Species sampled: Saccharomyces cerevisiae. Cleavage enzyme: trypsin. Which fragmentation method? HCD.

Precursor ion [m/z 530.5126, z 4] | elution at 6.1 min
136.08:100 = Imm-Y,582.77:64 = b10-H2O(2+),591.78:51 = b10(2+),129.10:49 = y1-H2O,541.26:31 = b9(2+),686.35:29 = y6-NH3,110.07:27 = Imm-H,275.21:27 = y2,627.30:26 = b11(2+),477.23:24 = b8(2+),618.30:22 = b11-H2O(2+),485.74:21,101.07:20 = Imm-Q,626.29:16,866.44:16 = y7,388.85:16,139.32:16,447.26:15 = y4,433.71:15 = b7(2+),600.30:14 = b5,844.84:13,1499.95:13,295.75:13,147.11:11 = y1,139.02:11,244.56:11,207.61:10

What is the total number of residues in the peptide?
It contains 18 residues.

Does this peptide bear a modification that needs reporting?
Nope.

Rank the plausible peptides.
RDQLSHESQTAYQQGDKK (prob. 99%)

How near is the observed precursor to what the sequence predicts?
From the calculated m/z, 530.5095, an error of +5.8 ppm follows.